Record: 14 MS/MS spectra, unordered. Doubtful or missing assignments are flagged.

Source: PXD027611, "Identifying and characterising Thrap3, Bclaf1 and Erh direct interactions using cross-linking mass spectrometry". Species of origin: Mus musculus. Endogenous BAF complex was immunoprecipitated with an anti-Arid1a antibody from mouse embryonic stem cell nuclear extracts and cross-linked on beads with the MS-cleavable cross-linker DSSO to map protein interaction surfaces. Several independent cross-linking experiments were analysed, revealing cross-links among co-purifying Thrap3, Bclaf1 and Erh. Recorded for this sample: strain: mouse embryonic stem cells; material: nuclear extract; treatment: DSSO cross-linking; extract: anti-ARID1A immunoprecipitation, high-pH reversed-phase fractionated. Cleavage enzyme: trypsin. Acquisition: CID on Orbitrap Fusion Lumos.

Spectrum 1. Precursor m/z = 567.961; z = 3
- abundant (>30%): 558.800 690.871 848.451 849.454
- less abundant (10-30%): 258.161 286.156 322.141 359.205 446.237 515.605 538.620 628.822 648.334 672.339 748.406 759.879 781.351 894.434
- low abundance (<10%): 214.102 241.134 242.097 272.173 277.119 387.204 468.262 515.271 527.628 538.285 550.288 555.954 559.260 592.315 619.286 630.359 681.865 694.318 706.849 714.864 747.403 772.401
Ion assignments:
272.173,y2 +PR
359.205,y3 +S
446.237,y4 +S
630.359,y6 +AL
690.871,y13++
772.401,y14++ +Y
515.271,y14+++
322.141,b3 +SAY
681.865,y13-H2O++
515.605,y14+++ iso1
ID: SAYPPPPQAYALSSPR (confidence 0.90)
PTMs: none
Calculated monoisotopic mass: 1700.8522 Da
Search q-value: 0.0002
Species: Mus musculus

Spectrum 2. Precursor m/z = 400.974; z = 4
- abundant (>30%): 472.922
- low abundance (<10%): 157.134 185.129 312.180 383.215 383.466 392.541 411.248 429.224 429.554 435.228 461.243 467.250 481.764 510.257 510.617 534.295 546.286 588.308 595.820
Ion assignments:
588.308,y9++
392.541,y9+++
435.228,y10+++ +Q
472.922,y11+++ +L
510.617,y12+++ +L
383.215,y12++++
185.129,b2 +AL
157.134,a2
534.295,prec+++
383.466,y12++++ iso1
ID: ALLQHENEVVHRR (confidence 0.90)
PTMs: none
Calculated monoisotopic mass: 1599.8594 Da
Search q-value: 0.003
Species: Mus musculus

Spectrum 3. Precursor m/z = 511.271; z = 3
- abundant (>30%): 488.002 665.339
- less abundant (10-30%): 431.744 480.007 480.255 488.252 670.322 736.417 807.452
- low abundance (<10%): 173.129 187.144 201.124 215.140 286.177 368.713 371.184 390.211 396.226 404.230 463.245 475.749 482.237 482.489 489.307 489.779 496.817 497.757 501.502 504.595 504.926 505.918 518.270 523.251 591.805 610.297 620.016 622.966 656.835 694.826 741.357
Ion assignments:
523.251,y4
670.322,y5 +F
741.357,y6 +A
371.184,y6++
463.245,y8++ +LA
396.226,b8++
431.744,b9++ +A
ID: GGHEIILAAFDNFK (confidence 0.90)
PTMs: none
Calculated monoisotopic mass: 1530.7831 Da
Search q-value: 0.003
Species: Mus musculus

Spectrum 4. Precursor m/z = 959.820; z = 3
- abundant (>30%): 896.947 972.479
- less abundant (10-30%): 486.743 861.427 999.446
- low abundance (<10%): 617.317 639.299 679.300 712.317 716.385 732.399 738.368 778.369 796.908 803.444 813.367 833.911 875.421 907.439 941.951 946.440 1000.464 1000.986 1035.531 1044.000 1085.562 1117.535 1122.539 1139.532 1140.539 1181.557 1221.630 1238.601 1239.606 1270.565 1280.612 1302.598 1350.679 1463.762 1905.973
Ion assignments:
778.369,y8
875.421,y9 +P
972.479,y10 +P
486.743,y10++
1085.562,y11 +L
732.399,b8
803.444,b9 +A
1035.531,b11 +TM
1221.630,b13 +SV
1350.679,b14 +E
1463.762,b15 +L
1905.973,b19
ID: APPAANPLATMSVELEEALPPTSADGTAR (confidence 0.90)
PTMs: none
Calculated monoisotopic mass: 2876.4226 Da
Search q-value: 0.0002
Species: Mus musculus

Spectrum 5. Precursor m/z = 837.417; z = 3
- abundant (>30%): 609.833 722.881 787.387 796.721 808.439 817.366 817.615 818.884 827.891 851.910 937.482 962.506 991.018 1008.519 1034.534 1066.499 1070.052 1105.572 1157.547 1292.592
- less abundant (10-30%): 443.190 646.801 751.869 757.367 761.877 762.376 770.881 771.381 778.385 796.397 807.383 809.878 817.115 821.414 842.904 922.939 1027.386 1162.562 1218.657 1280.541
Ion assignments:
808.439,y6
937.482,y7 +E
1008.519,y8 +A
1218.657,y10 +PL
609.833,y10++
722.881,y12++ +PE
962.506,y16++
991.018,y17++ +G
1034.534,y18++ +S
1070.052,y19++ +A
1105.572,y20++ +A
443.190,b6
1066.499,b12
1292.592,b14 +PE
646.801,b14++
751.869,b16++ +PL
787.387,b17++ +A
851.910,b18++ +E
778.385,b17-H2O++
842.904,b18-H2O++
ID: DGGAAASGPRPEPEPLAEPEFIFR (confidence 0.90)
PTMs: none
Calculated monoisotopic mass: 2509.2238 Da
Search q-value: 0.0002
Species: Mus musculus

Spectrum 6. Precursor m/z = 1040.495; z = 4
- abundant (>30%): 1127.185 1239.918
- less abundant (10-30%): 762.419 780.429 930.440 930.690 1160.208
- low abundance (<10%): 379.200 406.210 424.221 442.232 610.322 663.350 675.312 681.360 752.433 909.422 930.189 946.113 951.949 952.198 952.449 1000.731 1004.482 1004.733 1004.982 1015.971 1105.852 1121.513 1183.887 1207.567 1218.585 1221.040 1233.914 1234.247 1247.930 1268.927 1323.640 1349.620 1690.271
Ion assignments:
1349.620,y12
675.312,y12++
909.422,y16++
946.113,y26+++
1690.271,y31++
1127.185,y31+++
1160.208,y32+++ +V
1183.887,y33+++ +A
1207.567,y34+++ +A
1239.918,y35+++ +P
1268.927,y36+++ +S
1004.482,y38++++ +PL
442.232,b5
610.322,b7 +PA
681.360,b8 +A
780.429,b9 +V
1323.640,b14
1247.930,b37+++
424.221,b5-H2O
663.350,b8-H2O
762.419,b9-H2O
752.433,a9
1004.733,y38++++ iso1
1004.982,y38++++ iso2
ID: SGPLSPAAVPGNQM(ox)PPRPPSGQSDSIMHPSM(ox)NQSSIAQDR (confidence 0.85)
PTMs: oxidation on M14 and oxidation on M31
Calculated monoisotopic mass: 4157.9317 Da
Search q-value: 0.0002
Species: Mus musculus

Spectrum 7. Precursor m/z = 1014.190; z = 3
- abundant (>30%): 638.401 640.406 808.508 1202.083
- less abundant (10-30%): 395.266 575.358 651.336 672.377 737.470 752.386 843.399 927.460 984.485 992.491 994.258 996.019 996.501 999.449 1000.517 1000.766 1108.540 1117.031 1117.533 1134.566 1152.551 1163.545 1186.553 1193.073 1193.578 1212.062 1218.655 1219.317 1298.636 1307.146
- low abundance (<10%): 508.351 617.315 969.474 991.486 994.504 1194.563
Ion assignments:
638.401,y6
737.470,y7 +V
808.508,y8 +A
992.491,b9
1218.655,b11 +LI
1117.031,b21++
1152.551,b22++ +A
1202.083,b23++ +V
1307.146,b25++ +PL
1193.073,b23-H2O++
1193.578,b23-NH3++
1298.636,b25-NH3++
1117.533,b21++ iso1
ID: KMTEFGNLALIDQDAGEENGVAVPLPGVR (confidence 0.60)

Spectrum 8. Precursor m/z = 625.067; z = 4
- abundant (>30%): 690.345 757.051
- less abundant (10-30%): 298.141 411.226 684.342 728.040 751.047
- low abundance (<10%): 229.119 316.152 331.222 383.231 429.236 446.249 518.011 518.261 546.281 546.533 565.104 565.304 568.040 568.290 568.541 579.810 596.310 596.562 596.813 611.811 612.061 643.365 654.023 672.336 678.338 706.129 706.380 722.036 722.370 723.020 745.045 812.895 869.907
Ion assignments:
331.222,y2 +RR
446.249,y3 +D
690.345,y17+++
728.040,y18+++ +L
546.281,y18++++
757.051,y19+++ +S
568.040,y19++++
596.310,y20++++ +L
229.119,b2 +DL
316.152,b3 +S
429.236,b4 +L
723.020,b19+++
298.141,b3-H2O
411.226,b4-H2O
546.533,y18++++ iso1
568.290,y19++++ iso1
568.541,y19++++ iso2
596.562,y20++++ iso1
596.813,y20++++ iso2
ID: DLSLPVMSRPHFGLDRDDDRR (confidence 0.90)
PTMs: none
Calculated monoisotopic mass: 2496.2292 Da
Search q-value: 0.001
Species: Mus musculus

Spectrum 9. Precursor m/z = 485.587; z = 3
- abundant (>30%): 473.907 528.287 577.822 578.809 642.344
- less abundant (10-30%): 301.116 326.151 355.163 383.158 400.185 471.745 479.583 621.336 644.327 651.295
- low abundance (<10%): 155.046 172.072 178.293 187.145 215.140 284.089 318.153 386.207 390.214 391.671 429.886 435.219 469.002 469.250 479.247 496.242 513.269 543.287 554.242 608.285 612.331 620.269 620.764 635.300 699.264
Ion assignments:
390.214,y7++
471.745,y8++ +Y
528.287,y9++ +L
577.822,y10++ +V
642.344,y11++ +E
172.072,b2 +GN
301.116,b3 +E
400.185,b4 +V
513.269,b5 +L
155.046,b2-NH3
284.089,b3-NH3
383.158,b4-NH3
496.242,b5-NH3
479.583,prec-H2O+++
ID: GNEVLYNGFTGRK (confidence 0.90)
PTMs: none
Calculated monoisotopic mass: 1453.7314 Da
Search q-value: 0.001

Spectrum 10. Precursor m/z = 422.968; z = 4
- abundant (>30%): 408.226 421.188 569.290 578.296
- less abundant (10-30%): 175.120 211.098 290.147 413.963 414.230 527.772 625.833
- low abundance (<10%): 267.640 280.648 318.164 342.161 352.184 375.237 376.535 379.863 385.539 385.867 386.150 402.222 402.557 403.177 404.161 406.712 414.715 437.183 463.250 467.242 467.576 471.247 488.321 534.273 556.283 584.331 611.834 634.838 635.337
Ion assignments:
175.120,y1 +R
290.147,y2 +D
421.188,y3 +M
211.098,y3++
534.273,y4 +I
267.640,y4++
318.164,y5++ +T
406.712,b6++
463.250,b7++ +L
527.772,b8++ +E
352.184,b8+++
578.296,b9++ +T
385.867,b9+++
634.838,b10++ +I
467.242,b11+++ +M
403.177,y3-H2O
404.161,y3-NH3
569.290,b9-H2O++
625.833,b10-H2O++
467.576,b11+++ iso1
635.337,b10++ iso1
ID: LRHFEELETIMDR (confidence 0.99)
PTMs: none
Calculated monoisotopic mass: 1687.8352 Da
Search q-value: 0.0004

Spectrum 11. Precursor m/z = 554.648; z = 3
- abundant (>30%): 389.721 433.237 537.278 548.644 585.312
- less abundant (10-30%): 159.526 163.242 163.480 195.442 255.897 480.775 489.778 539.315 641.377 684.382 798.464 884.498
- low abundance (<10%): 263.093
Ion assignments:
585.312,y5
684.382,y6 +V
884.498,y8 +SL
641.377,b6
389.721,b7++ +H
433.237,b8++ +S
489.778,b9++ +L
539.315,b10++ +V
480.775,b9-H2O++
548.644,prec-H2O+++
ID: SRVGIQHSLVNQPAR (confidence 0.90)
PTMs: none
Calculated monoisotopic mass: 1660.9121 Da
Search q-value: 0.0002
Species: Mus musculus

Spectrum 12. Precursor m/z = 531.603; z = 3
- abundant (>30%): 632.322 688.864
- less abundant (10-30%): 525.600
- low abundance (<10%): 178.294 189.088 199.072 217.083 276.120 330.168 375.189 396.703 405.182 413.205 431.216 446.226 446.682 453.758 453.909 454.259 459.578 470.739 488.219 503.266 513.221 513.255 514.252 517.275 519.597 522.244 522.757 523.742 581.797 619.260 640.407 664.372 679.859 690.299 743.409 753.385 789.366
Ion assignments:
396.703,y7++
517.275,y9++ +QL
581.797,y10++ +E
632.322,y11++ +T
688.864,y12++ +L
459.578,y12+++
753.385,y13++ +E
217.083,b2 +SE
330.168,b3 +L
431.216,b4 +T
679.859,y12-H2O++
199.072,b2-H2O
413.205,b4-H2O
189.088,a2
525.600,prec-H2O+++
ID: SELTEQLASSESRR (confidence 0.90)
PTMs: none
Calculated monoisotopic mass: 1591.7802 Da
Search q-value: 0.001
Species: Mus musculus

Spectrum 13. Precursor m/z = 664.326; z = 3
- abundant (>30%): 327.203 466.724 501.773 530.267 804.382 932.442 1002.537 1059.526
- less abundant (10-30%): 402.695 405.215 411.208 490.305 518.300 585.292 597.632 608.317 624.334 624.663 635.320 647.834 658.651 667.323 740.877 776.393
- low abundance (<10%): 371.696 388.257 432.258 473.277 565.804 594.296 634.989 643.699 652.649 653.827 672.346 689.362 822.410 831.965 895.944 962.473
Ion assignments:
432.258,y4
689.362,y6 +QE
776.393,y7 +S
962.473,y8 +W
1059.526,y9 +P
530.267,y9++
594.296,y10++ +Q
667.323,b5
804.382,b6 +H
402.695,b6++
932.442,b7 +Q
466.724,b7++
585.292,y10-H2O++
653.827,y11-H2O++
658.651,prec-NH3+++
ID: RAEFYHQPWSQEAVSR (confidence 0.90)
PTMs: none
Calculated monoisotopic mass: 1989.9446 Da
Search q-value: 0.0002
Species: Mus musculus

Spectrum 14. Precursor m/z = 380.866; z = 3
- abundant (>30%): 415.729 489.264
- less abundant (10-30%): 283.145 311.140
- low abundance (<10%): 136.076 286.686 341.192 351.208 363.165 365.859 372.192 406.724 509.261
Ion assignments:
286.686,y4++
351.208,y5++ +E
415.729,y6++ +E
489.264,y7++ +F
311.140,b2 +YF
406.724,y6-H2O++
283.145,a2
136.076,immonium Y
ID: YFEEIQRR (confidence 0.98)
PTMs: none
Calculated monoisotopic mass: 1139.5724 Da
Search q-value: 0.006
Species: Mus musculus